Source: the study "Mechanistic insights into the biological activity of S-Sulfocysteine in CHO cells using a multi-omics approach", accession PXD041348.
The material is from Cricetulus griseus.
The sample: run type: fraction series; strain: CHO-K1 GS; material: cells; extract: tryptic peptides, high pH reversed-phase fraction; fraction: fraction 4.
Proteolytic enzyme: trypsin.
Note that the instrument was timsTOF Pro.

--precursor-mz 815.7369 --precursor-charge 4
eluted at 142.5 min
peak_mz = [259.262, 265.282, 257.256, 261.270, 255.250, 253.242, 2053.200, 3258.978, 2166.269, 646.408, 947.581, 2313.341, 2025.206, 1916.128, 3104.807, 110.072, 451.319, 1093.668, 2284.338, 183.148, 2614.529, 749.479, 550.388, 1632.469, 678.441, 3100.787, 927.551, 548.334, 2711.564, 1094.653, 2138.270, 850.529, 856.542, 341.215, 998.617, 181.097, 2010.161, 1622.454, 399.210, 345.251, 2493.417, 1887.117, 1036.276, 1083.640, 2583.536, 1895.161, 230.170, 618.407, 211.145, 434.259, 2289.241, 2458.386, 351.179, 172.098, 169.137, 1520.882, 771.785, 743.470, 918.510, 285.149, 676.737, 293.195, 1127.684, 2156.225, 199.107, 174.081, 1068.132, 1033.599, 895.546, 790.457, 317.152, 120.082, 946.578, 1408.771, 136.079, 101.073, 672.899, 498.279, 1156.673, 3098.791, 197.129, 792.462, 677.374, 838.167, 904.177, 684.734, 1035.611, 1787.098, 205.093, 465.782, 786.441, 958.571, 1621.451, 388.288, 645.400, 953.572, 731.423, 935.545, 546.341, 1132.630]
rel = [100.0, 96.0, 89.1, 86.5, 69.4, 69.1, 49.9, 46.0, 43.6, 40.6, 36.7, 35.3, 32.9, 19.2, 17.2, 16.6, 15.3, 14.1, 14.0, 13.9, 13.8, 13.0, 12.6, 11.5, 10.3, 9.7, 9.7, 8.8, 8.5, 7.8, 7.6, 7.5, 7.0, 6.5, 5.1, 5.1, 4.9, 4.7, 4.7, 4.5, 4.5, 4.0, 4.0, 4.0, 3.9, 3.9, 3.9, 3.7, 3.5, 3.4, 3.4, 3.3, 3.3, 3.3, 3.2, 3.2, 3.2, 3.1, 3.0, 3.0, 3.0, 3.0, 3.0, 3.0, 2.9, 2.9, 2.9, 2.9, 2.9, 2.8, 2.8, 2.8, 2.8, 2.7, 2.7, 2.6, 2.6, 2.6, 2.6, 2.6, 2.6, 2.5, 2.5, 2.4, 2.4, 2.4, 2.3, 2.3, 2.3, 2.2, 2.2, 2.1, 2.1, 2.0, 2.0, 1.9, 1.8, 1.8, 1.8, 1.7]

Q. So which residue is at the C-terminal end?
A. Lysine, K.

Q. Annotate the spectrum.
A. Imm-H at 110.072 | Imm-F at 120.082 | b1 at 434.259 | y1 at 451.319 | y6-NH3 2+ at 465.782 | y2 at 550.388 | a3 at 618.407 | b3 at 646.408 | y9 2+ at 672.899 | int. DK[TMTpro]E at 677.374 | y3 at 678.441 | y4 at 749.479 | b15 3+ at 771.785 | int. LDK[TMTpro]E at 790.457 | y5 at 850.529 | b5 at 856.542 | b19 3+ at 904.177 | y6 at 947.581 | y11 2+ at 953.572 | b12 2+ at 958.571 | b7 at 998.617 | b14 2+ at 1083.640 | y7 at 1094.653 | b11 at 1787.098 | b12 at 1916.128 | a13 at 2025.206 | b13 at 2053.200 | a14 at 2138.270 | b14 at 2166.269 | b15 at 2313.341 | b17-H2O at 2493.417 | y18 at 2614.529

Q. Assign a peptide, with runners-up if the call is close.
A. [TMTpro]-ELVPIAAQLDK[TMTpro]EHLFPTAQVK[TMTpro] (very strong)

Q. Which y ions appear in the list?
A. y1, y2, y3, y4, y5, y6, y7, y9, y11 and y18.

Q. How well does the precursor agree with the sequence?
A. Error in ppm: +0.7 (calculated m/z 815.7363).

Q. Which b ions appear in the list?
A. b1, b3, b5, b7, b11, b12, b13, b14, b15 and b19.